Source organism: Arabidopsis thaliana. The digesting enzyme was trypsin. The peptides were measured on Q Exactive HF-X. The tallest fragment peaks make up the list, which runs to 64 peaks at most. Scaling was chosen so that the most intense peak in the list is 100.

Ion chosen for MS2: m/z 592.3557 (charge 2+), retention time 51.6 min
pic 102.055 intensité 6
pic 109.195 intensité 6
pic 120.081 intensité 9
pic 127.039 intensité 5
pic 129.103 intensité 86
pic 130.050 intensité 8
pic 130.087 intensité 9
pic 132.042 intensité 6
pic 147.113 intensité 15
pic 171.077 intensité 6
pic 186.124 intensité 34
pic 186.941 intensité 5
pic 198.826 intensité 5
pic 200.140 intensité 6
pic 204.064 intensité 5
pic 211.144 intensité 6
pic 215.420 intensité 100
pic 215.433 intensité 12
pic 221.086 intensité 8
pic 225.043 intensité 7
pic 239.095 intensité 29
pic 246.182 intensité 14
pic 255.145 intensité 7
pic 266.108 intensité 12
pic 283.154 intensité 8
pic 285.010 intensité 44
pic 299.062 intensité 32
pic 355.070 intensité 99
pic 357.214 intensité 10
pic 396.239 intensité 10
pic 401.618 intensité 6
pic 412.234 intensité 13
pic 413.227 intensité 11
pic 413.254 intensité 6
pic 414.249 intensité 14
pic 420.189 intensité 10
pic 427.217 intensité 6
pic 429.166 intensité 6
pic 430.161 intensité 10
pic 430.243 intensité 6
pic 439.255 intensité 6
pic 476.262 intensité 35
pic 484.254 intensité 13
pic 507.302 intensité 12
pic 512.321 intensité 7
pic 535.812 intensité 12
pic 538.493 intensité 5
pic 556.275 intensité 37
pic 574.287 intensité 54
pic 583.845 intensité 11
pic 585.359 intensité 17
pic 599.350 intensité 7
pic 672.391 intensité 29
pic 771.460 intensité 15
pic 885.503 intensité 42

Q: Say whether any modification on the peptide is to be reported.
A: No, none to report.

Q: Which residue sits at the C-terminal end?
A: That is lysine (K).

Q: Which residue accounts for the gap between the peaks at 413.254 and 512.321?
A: A residue mass of 99.068, that of valine (V), matches the observed gap of 99.067.

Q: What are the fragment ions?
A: 147.113 -> y1+ +K, 246.182 -> y2+ +V, 585.359 -> y5+ +PIE, 672.391 -> y6+ +S, 771.460 -> y7+ +V, 885.503 -> y8+ +N, 507.302 -> y9++ +K, 535.812 -> y10++ +G, 413.254 -> b4+, 512.321 -> b5+ +V, 599.350 -> b6+ +S, 129.103 -> y1-H2O+, 130.087 -> y1-NH3+, 357.214 -> y3-H2O+, 396.239 -> b8-H2O++, 583.845 -> precursor-NH3++, 427.217 -> int. SPIE, 439.255 -> int. PIEV, 102.055 -> imm E

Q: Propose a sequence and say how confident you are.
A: IGKNVSPIEVK (prob. 99%)

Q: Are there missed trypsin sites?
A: 1, on the C-terminal side of K3.

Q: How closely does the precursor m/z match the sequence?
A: The m/z should be 592.3559 in theory, so the error is -0.3 ppm.

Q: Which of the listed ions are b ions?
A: b4, b5 and b6.

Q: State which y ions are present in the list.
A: y1, y2, y5, y6, y7, y8, y9 and y10.